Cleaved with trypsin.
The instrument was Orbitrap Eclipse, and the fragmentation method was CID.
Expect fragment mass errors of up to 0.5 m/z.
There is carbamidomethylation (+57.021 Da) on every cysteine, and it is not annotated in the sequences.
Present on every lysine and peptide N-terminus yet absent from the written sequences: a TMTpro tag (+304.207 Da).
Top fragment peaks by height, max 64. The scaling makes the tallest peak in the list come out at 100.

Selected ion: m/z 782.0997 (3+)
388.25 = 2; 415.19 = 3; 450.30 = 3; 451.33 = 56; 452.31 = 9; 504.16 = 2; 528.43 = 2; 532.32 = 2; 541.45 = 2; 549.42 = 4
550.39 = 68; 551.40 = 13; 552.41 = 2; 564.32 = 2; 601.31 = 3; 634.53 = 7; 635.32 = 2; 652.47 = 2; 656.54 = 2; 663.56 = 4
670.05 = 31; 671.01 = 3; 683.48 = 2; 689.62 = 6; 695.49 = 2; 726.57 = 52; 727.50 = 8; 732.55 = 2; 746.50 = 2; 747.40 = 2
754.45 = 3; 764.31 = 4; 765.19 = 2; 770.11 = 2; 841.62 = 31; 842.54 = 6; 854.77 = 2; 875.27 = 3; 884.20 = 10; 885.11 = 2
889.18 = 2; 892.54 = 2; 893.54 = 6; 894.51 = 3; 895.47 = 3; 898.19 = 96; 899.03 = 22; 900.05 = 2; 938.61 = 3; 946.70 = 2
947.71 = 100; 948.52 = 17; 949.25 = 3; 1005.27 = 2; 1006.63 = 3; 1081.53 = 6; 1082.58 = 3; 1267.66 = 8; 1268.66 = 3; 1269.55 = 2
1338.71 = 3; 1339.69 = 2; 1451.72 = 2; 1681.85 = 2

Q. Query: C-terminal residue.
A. K, lysine.

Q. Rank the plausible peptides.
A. YLADQWWAIDDIVK
Est. probability: 0.99

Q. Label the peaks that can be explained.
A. y1 at 451.33, y1 isotope at 452.31, y2 at 550.39, y2 isotope at 551.40, b3 at 652.47, y3 at 663.56, b8²⁺ at 670.05, b9²⁺ at 726.57, b11²⁺ at 841.62, y5 at 893.54, y5 isotope at 894.51, b5 at 895.47, b12²⁺ at 898.19, b13-H2O²⁺ at 938.61, b13²⁺ at 947.71, y6 at 1006.63, b6 at 1081.53, b6 isotope at 1082.58, b7 at 1267.66, b7 isotope at 1268.66, b8 at 1338.71, b8 isotope at 1339.69, b9 at 1451.72, b11 at 1681.85

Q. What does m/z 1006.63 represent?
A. The annotation at m/z 1006.63 is y6, which stands for the last 6 residues (IDDIVK), charge 1+.

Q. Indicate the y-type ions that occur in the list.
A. y1, y2, y3, y5 and y6.

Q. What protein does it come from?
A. Soluble lamin-associated protein of 75 kDa (FAM169A, Q9Y6X4), residues 82 to 95.

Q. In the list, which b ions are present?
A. b3, b5, b6, b7, b8, b9, b11, b12 and b13.